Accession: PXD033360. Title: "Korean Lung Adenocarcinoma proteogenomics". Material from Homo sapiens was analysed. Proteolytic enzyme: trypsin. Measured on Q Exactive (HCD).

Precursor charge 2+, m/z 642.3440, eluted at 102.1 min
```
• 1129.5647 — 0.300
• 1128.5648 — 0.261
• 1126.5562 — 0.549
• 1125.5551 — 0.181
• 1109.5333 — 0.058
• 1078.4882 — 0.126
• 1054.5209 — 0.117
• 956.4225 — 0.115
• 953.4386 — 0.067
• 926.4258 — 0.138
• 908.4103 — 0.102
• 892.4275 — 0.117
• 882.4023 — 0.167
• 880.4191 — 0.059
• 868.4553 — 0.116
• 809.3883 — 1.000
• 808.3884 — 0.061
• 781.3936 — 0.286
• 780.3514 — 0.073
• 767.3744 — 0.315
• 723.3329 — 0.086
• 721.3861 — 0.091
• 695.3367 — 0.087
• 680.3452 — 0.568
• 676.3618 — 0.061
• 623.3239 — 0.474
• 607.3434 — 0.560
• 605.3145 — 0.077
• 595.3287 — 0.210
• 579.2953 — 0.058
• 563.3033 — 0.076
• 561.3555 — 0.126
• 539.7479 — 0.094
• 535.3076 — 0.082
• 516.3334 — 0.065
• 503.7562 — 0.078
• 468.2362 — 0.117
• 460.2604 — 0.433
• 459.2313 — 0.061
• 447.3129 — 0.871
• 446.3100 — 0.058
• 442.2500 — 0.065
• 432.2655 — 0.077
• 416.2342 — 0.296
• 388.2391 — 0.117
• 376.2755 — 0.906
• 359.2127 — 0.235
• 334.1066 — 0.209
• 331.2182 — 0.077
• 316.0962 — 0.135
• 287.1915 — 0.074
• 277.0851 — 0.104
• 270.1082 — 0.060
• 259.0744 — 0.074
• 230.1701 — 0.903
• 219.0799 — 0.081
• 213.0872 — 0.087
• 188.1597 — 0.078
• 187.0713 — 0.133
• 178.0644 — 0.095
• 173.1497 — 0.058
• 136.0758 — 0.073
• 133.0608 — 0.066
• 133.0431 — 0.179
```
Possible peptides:
* (tmt)-GEFC(cam)GQK(tmt) (almost certain)
Formula: C50[13C]8H92N12[15N]2O16S | Calculated mass: 1282.6746 Da | Explained intensity: 26% | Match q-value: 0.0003 | Protein: Choline transporter-like protein 2 (SLC44A2, Q8IWA5) | Neutral mass: 1282.673 Da
Peak assignments: 133.04: Imm-C(cam) | 230.17: whole tag | 287.19: b1 | 376.28: y1 | 388.24: a2 | 416.23: b2 | 535.31: a3 | 561.36: y3 | 563.30: b3 | 695.34: a4 | 721.39: y4 | 723.33: b4 | 780.35: b5 | 868.46: y5 | 880.42: a6 | 908.41: b6